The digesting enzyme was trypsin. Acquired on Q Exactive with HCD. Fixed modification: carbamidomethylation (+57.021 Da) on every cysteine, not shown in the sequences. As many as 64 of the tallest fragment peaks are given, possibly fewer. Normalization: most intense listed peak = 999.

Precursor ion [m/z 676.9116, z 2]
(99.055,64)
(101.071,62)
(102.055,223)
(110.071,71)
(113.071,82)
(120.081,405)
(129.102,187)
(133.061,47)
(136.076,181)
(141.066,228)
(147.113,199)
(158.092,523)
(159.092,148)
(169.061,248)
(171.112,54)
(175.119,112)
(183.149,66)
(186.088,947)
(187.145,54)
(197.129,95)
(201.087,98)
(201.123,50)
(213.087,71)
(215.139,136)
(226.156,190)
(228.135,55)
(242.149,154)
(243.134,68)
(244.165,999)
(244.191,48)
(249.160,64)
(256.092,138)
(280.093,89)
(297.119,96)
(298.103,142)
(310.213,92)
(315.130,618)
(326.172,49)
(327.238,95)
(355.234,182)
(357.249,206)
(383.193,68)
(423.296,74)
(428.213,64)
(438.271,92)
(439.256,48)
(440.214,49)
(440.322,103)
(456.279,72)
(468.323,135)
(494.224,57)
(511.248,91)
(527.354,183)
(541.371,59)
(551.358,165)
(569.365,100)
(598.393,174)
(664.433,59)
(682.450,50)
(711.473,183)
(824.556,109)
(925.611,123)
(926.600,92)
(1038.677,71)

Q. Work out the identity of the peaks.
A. 244.165 -> y2; 186.088 -> b2; 315.130 -> b3; 158.092 -> a2; 169.061 -> b2-NH3; 102.055 -> E immonium; 357.249 -> y3; 147.113 -> y1; 226.156 -> y2-H2O; 129.102 -> y1-H2O; 527.354 -> y5; 711.473 -> y7; 355.234 -> int(LLAG); 598.393 -> y6; 242.149 -> int(LAG); 298.103 -> b3-NH3; 215.139 -> int(LT); 925.611 -> y9; 824.556 -> y8; 201.087 -> int(AE); 297.119 -> b3-H2O; 197.129 -> int(LT-H2O); 511.248 -> b5-H2O; 243.134 -> int(EL); 428.213 -> b4; 171.112 -> int(GL); 187.145 -> int(LT-CO)

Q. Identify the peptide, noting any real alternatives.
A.
#1 NAELTLLAGLLPK (prob. 0.99)

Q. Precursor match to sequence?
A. Since the calculated m/z is 676.9110, the error works out to +0.8 ppm.

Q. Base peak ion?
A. Ion y2 is the peak at m/z 244.165: the last 2 residues (PK), charge 1+.

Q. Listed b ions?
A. b2, b3 and b4.